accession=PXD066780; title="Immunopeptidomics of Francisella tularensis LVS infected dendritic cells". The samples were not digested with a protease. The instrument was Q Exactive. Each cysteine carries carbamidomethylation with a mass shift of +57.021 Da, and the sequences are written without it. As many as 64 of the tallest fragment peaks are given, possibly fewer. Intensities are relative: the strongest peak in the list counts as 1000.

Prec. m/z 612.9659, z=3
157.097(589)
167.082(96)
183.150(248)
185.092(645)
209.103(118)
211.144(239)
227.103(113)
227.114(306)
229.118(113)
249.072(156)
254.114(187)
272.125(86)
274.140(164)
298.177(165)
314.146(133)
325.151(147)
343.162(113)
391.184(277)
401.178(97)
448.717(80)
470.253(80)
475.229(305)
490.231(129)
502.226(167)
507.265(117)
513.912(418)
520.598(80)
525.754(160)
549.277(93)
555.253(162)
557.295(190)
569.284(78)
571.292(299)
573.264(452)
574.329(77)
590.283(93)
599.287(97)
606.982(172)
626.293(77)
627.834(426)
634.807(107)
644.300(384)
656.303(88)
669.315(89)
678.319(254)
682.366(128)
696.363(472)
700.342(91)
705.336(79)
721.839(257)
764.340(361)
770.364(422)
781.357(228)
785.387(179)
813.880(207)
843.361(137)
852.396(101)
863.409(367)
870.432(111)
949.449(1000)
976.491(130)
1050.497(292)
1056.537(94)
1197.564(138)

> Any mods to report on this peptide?
No, there is none to report.

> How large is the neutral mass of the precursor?
1835.876 Da, which is the difference m/z − 1.00728 multiplied by 3.

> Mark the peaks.
int(PS-CO) (157.097), int(PS-H2O) (167.082), a_2 (183.150), int(PS) (185.092), y_2-H2O (209.103), b_2 (211.144), y_2 (227.114), int(SPS-H2O) (254.114), int(SPS) (272.125), b_3 (298.177), y_3 (314.146), int(PSSA) (343.162), y_8(2+) (391.184), y_4 (401.178), y_10(2+) (475.229), int(PSSAF) (490.231), y_5 (502.226), y_16(3+) (513.912), y_11(2+) (525.754), int(PAHAAT) (549.277), y_6-H2O (555.253), y_6 (573.264), y_12-H2O(2+) (590.283), y_12(2+) (599.287), y_7-H2O (626.293), y_13(2+) (634.807), y_7 (644.300), y_14-H2O(2+) (669.315), y_14(2+) (678.319), y_15(2+) (721.839), y_16(2+) (770.364), y_8 (781.357), y_17(2+) (813.880), y_9 (852.396), b_9-H2O (870.432), y_10 (949.449), y_11 (1050.497), b_11 (1056.537), y_12 (1197.564)

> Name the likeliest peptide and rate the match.
1. IPSPSSAFTPAHAATSSHA | 99%